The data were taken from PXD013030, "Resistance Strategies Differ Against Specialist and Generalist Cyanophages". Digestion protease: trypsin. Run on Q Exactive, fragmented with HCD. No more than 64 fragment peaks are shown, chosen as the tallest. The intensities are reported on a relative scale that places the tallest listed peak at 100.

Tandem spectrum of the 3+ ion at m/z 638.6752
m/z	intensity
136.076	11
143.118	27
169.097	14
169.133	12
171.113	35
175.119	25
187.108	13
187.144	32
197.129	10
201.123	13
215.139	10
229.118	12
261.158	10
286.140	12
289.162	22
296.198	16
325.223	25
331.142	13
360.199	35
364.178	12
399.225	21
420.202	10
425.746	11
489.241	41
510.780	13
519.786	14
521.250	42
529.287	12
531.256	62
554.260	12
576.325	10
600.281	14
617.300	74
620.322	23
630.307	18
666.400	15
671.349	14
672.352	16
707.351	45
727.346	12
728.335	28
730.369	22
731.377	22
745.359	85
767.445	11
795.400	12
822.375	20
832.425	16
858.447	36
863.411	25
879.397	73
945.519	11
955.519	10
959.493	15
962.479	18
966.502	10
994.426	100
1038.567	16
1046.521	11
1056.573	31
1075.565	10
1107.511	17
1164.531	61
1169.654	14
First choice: KPVPPFTTSTLQQEANR
Probability: 99%
Modifications: none
Calculated monoisotopic mass: 1913.0007 Da
Matched intensity: 37%
Cleavages seen: 12 of 16
Order taken from the database: K1-V3, P4-F6
Matched peaks:
m/z 175.119: y1
m/z 289.162: y2
m/z 360.199: y3
m/z 489.241: y4
m/z 617.300: y5
m/z 745.359: y6
m/z 858.447: y7
m/z 959.493: y8
m/z 1046.521: y9
m/z 795.400: y14^2
m/z 325.223: b3
m/z 666.400: b6
m/z 767.445: b7
m/z 955.519: b9
m/z 1056.573: b10
m/z 1169.654: b11
m/z 727.346: y6-H2O
m/z 728.335: y6-NH3
m/z 364.178: y6-H2O^2
m/z 425.746: b8-H2O^2
m/z 1038.567: b10-H2O
m/z 519.786: b10-H2O^2
m/z 576.325: b11-H2O^2